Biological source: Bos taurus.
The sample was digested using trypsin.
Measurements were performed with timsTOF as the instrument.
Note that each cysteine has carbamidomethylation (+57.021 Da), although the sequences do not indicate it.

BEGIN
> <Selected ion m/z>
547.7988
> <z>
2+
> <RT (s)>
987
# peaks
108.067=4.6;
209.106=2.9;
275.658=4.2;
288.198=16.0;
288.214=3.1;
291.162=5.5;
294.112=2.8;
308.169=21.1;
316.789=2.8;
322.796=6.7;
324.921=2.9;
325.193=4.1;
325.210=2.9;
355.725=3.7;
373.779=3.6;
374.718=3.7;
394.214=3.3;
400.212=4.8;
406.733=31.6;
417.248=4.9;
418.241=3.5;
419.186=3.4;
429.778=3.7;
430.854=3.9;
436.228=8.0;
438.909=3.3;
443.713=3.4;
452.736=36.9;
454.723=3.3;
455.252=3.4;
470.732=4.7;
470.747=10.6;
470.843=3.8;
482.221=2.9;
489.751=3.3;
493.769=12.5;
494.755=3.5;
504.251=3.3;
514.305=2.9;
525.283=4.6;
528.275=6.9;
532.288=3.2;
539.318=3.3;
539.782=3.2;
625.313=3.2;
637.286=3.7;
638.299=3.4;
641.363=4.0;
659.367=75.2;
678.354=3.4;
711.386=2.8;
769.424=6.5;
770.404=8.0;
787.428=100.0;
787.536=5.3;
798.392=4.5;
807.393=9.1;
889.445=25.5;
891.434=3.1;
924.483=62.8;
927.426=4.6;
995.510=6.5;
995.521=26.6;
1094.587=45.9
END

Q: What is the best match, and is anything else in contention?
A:
#1 VAHQLEELR	0.99

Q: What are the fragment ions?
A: 288.198 y2, 308.169 b3, 394.214 y6++, 400.212 y3-NH3, 417.248 y3, 436.228 b4, 489.751 y8-NH3++, 528.275 y4-H2O, 532.288 b5-NH3, 641.363 y5-H2O, 659.367 y5, 678.354 b6, 769.424 y6-H2O, 770.404 y6-NH3, 787.428 y6, 807.393 b7, 924.483 y7, 995.521 y8, 1094.587 precursor

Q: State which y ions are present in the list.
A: y2, y3, y5, y6, y7 and y8.

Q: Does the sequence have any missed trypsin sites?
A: No site was missed.

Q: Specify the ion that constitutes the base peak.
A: m/z 787.428 is labelled y6, which refers to the last 6 residues (QLEELR), charge 1+.

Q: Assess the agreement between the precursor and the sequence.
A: The calculated value is m/z 547.8013, and the resulting error is -4.5 ppm.